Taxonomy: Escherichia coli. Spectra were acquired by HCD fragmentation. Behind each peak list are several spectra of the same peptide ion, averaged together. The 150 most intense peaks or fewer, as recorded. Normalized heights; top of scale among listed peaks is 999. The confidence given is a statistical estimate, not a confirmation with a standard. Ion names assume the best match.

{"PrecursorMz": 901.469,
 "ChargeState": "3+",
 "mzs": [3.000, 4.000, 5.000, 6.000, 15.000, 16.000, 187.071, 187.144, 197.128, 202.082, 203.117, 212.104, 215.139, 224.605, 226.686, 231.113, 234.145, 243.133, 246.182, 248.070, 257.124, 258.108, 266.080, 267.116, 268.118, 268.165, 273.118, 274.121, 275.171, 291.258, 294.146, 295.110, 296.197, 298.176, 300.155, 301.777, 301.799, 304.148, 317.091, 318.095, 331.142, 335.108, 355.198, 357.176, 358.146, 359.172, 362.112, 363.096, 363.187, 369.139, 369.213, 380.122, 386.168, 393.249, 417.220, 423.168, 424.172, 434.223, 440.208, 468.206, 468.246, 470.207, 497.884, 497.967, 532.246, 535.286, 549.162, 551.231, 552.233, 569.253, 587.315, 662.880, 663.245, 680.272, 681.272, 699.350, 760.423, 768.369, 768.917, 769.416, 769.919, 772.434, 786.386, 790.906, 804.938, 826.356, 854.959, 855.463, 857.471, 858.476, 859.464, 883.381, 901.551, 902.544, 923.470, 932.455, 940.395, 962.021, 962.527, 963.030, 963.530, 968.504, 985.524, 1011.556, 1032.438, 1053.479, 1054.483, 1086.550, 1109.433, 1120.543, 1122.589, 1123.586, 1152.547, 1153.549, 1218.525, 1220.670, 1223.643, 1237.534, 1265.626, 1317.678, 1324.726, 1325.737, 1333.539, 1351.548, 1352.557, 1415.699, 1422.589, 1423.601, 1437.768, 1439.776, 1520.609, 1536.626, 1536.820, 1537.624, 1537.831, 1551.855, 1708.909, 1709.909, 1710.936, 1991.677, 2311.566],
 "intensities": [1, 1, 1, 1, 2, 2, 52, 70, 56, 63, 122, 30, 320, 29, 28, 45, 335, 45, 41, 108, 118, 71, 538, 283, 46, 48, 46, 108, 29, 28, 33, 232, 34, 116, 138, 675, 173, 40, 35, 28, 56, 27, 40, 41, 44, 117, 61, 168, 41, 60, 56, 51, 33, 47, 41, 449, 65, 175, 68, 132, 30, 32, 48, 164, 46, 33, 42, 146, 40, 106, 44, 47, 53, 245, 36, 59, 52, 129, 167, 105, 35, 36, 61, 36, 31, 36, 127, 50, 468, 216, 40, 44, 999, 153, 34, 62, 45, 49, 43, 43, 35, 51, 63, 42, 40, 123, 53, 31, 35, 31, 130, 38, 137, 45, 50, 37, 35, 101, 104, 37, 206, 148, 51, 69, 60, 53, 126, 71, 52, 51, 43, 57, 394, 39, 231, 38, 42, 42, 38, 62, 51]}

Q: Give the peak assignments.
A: y2 +SK 234.145; y3 +E 363.187; y4 +A 434.223; y7 +LNV 760.423; y8 +P 857.471; y9 +Q 985.524; y10 +H 1122.589; y11 +T 1223.643; y13 +LT 1437.768; b3 +MAQ 331.142; b4 +H 468.206; b5 +T 569.253; b7 +EQ 826.356; b8 +G 883.381; b9 +G 940.395; b10 +I 1053.479; b11 +V 1152.547; b12 +I 1265.626; b15(2+) +LTT 790.906; b17(2+) +HQ 923.470; y9-NH3 968.504; b5-H2O 551.231; b6-H2O 680.272; a4 440.208; int(VAE) 300.155; b5-H2O+i 552.233; b6-H2O+i 681.272; y8+i 858.476; b10+i 1054.483; y10+i 1123.586; b11+i 1153.549

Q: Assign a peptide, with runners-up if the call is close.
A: MAQHTEQGGIVILTTHQPLNVAESK 0.99

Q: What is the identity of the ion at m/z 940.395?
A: mz=940.395; ion=b9; description=the first 9 residues (MAQHTEQGG), charge 1+